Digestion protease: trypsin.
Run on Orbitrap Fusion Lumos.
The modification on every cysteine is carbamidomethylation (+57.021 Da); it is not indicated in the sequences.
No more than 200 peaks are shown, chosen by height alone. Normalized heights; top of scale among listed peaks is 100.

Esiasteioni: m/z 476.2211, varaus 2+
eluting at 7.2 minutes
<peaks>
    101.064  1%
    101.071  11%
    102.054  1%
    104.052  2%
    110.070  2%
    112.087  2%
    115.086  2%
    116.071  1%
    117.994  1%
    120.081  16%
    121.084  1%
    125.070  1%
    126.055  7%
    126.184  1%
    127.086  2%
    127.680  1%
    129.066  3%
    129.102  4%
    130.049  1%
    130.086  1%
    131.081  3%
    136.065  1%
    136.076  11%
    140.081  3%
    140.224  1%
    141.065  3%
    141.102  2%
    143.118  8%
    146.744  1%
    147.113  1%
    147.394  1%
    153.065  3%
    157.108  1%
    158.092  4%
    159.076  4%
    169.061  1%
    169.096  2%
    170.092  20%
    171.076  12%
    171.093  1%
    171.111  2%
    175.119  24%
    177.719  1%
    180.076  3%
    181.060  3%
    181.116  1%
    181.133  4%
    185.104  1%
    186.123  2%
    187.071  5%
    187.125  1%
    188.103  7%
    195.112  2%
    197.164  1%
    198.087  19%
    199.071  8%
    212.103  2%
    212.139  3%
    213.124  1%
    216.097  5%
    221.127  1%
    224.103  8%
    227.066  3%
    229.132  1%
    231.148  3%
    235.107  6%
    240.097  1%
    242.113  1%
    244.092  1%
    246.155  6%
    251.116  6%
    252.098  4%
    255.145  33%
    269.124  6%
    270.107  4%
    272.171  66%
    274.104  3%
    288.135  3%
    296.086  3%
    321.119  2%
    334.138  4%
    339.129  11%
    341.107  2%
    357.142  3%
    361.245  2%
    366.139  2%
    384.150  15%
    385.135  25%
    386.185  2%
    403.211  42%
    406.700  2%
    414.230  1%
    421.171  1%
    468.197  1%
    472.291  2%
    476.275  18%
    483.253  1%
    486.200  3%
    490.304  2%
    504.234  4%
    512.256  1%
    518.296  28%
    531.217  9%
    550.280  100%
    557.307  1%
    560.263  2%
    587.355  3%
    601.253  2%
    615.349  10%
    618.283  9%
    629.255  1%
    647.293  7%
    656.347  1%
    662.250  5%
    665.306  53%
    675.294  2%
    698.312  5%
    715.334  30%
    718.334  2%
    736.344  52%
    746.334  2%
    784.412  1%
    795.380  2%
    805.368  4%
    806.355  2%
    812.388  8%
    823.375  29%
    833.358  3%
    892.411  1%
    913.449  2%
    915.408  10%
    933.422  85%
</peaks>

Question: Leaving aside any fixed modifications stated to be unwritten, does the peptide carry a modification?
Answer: No modifications to list.

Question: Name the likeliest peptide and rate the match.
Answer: QSADFMPR (0.99)

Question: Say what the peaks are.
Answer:
  101.071 a1
  104.052 immonium M
  112.087 immonium R-NH3
  120.081 immonium F
  121.084 immonium F isotope
  131.081 int(SA-CO)
  141.065 int(SA-H2O)
  157.108 y1-H2O
  158.092 y1-NH3
  159.076 int(SA)
  175.119 y1
  187.071 int(AD)
  188.103 a2
  198.087 b2-H2O
  199.071 b2-NH3
  216.097 b2
  255.145 y2-NH3
  269.124 b3-H2O
  270.107 b3-NH3
  272.171 y2
  274.104 int(SAD)
  334.138 int(ADF)
  384.150 b4-H2O
  385.135 b4-NH3
  386.185 y3-NH3
  403.211 y3
  421.171 int(SADF)
  531.217 b5-H2O
  550.280 y4
  647.293 y5-H2O
  665.306 y5
  718.334 y6-H2O
  736.344 y6
  805.368 y7-H2O
  806.355 y7-NH3
  823.375 y7